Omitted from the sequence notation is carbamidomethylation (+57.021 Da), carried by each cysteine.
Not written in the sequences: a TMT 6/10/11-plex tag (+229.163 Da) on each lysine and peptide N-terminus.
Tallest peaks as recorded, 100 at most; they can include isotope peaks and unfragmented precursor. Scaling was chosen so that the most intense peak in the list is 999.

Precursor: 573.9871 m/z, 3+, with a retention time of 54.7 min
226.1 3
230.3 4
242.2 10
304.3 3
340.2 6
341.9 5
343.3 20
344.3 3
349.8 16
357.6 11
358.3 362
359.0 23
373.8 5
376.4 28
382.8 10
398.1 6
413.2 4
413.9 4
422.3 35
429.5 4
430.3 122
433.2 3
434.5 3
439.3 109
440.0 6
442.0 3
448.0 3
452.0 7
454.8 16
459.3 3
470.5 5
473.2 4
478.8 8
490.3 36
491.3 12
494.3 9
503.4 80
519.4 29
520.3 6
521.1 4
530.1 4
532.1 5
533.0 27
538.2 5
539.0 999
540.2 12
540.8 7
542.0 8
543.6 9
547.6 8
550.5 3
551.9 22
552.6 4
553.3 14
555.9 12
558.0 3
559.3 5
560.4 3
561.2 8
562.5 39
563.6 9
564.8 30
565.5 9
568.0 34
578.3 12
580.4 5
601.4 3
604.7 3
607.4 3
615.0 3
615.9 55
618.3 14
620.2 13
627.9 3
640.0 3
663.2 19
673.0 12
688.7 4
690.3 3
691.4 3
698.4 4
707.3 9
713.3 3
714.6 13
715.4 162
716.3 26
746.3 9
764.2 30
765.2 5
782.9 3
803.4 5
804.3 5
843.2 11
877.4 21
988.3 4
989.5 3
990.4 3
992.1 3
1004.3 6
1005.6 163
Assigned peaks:
mz,ion
376.4,y1 +K
490.3,y2 +N
715.4,y5 +PGA
422.3,y6(2+) +Q
764.2,b5
877.4,b6 +L
439.3,b6(2+)
1005.6,b7 +Q
503.4,b7(2+)
551.9,b8(2+) +P
615.9,b10(2+) +GA
430.3,b6-H2O(2+)
358.3,y1-H2O or y5(2+)
568.0,precursor-H2O(3+)
491.3,y2 13C
716.3,y5 13C
765.2,b5 13C
Best hit: CSSVTLQPGANK
Posterior probability: 0.99
Also possible: none in contention
Chemical formula: C67[13C]8H128N18[15N]2O23S; Monoisotopic mass: 1718.9391 Da; Explained intensity: 44%; Bonds covered: 6 of 11; Source protein: Trafficking protein particle complex subunit 10 (Trappc10, Q3TLI0); Protein positions: 728-739; Protein's organism: Mus musculus; Neutral mass: 1718.939 Da; Residues whose order the peaks leave open: C1-T5, G9-A10

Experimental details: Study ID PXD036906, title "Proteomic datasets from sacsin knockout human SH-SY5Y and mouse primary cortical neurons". The sample comes from Mus musculus. The enzyme used for digestion was trypsin. Fragmented using CID. Fragment m/z values are accurate only to about 0.5.